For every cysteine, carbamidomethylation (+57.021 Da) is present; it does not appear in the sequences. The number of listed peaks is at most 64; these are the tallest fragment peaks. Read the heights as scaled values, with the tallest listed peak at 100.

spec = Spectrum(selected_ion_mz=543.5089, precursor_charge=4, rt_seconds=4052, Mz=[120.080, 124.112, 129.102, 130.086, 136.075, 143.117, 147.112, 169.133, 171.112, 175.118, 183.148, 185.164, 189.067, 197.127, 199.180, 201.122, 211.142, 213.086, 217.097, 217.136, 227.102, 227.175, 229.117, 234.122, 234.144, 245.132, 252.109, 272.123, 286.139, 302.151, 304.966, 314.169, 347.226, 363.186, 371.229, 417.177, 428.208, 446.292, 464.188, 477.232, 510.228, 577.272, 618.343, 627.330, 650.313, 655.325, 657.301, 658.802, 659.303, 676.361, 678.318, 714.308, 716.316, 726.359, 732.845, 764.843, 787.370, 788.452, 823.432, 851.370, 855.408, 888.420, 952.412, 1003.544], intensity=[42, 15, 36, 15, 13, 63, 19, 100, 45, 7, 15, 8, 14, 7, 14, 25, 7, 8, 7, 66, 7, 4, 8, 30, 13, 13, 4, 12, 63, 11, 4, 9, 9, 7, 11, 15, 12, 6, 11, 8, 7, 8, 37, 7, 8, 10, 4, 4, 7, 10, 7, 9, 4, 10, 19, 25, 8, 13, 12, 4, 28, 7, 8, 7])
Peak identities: 217.136: a(2), 286.139: int. GLD, 120.080: imm F, 129.102: y(1)-H2O, 764.843: y(14)++, 732.845: y(14)-CH4SO++, 147.112: y(1), 130.086: y(1)-NH3, 417.177: y(7)-H2O++, 245.132: b(2), 464.188: int. PDGGH, 302.151: b(3), 714.308: y(6), 577.272: int. PDGGHL, 650.313: y(6)-CH4SO, 952.412: y(8), 787.370: y(7)-CH4SO, 363.186: y(3), 888.420: y(8)-CH4SO, 510.228: y(4), 716.316: y(13)++, 658.802: y(12)++, 851.370: y(7), 252.109: int. GGH
Suggested sequence: IMGLDLPDGGHLTHGFM[Oxidation]TDK [0.99]
Theoretical neutral mass: 2170.0187 Da
Precursor error: -5.6 ppm
Intensity explained: 40%
Organism: Mus musculus
Observed mass: 2170.006 Da
Stretches of unproven order: I1-M2, L4-L6, G9-L12, G15-F16, T18-D19

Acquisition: The sample was sourced from Mus musculus. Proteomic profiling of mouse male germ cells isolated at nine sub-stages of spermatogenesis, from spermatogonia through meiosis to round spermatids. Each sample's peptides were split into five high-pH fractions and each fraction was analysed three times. Experimental condition: material: male germ cells; fraction: fraction 3. Enzymatic digestion was performed using trypsin. Measured on Q Exactive HF (HCD).